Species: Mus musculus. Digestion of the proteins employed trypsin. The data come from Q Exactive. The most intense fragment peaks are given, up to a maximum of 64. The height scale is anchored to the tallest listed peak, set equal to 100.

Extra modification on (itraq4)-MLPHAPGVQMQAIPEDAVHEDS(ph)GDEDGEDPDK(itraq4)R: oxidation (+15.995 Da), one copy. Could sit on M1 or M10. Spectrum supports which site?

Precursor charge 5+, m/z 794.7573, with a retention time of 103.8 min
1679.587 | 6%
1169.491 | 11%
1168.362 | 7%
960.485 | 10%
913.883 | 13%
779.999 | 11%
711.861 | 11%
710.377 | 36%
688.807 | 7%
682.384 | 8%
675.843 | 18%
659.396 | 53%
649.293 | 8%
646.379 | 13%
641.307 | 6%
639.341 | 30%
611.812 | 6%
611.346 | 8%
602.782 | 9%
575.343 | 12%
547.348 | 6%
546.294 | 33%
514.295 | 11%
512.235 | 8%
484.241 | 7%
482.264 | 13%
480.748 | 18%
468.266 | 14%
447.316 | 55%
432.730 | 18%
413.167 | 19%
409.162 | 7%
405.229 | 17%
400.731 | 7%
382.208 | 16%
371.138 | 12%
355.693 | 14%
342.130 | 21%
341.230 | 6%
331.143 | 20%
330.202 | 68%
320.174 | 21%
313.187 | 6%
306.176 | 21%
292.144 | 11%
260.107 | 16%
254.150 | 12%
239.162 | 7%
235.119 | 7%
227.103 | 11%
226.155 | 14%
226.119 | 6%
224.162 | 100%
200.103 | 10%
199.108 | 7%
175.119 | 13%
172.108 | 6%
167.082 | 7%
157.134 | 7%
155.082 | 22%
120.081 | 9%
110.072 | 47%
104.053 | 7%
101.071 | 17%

Looking at b9++ at 546.294, b4+ at 639.341 and b5+ at 710.377, the match is with M1, not with M10. So it is M1: (itraq4)-M(ox)LPHAPGVQMQAIPEDAVHEDS(ph)GDEDGEDPDK(itraq4)R.

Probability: 0.99
Fragment ions:
y1+	175.119
y2+	447.316
y2++	224.162
y4+	659.396
y4++	330.202
y7+	960.485
y7++	480.748
y9++	602.782
y11++	688.807
b1+	292.144
b2+	405.229
b4+	639.341
b4++	320.174
b5+	710.377
b5++	355.693
b7++	432.730
b8++	482.264
b9++	546.294
b10++	611.812
b11++	675.843
y15-H3PO4++	913.883
y20-H3PO4++	1169.491
b2-CH4SO+	341.230
b4-CH4SO+	575.343
b5-CH4SO+	646.379
a4+	611.346
a5+	682.384
PG internal	155.082
QA-CO internal	172.108
PE-CO internal	199.108
QA internal	200.103
APG internal	226.119
PE internal	227.103
PH internal	235.119
PGV internal	254.150
QM internal	260.107
QAI internal	313.187
MQA internal	331.143
PED internal	342.130
PGVQ internal	382.208
PEDA internal	413.167
PEDAV internal	512.235
PGVQMQ internal	641.307
PEDAVH internal	649.293
immonium Q	101.071
immonium M	104.053
immonium H	110.072